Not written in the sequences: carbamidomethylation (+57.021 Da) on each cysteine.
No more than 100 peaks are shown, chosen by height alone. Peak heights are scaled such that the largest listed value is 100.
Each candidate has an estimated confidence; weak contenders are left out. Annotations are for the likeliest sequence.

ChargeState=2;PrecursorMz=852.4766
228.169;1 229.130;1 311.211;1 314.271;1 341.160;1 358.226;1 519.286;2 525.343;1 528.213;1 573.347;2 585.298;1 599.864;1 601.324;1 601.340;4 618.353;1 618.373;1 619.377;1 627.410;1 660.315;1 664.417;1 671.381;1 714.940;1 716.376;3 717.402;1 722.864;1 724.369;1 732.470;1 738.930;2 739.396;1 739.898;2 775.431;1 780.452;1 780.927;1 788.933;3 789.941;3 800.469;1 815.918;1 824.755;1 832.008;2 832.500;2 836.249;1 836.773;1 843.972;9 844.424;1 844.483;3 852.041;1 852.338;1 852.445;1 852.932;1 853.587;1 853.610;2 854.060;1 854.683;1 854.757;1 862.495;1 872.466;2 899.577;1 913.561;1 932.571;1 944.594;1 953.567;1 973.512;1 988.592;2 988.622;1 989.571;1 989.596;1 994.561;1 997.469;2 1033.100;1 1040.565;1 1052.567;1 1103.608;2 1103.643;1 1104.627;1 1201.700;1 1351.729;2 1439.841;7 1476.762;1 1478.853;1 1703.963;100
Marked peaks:
b2+: 228.17
y4+: 519.29
a5+: 573.35
y5-NH3+: 601.32
b5+: 601.34
y5+: 618.35
b12++: 671.38
b6+: 716.38
parent-NH3++: 843.97
b8+: 872.47
y8-H2O+: 913.56
b9+: 973.51
y9+: 988.59
y9+ iso1: 989.60
y10+: 1103.61
y13+: 1476.76
Ranking:
#1 KVEMLDGVTIVRSEK: 0.90
Theoretical neutral mass: 1702.9288 Da | Share of listed intensity explained: 16% | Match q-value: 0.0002 | Order taken from the database: K1-V2, E3-L5, G7-V8, S13-K15

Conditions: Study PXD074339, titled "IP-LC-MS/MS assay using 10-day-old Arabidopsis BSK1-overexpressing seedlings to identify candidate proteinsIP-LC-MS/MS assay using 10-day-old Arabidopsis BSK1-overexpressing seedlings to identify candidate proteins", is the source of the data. The sample originates from Arabidopsis thaliana. Sample details: material: seedlings; time: 10 days; extract: anti-GFP immunoprecipitation. The protein sample was treated with trypsin for digestion. Acquired on timsTOF Pro with CID.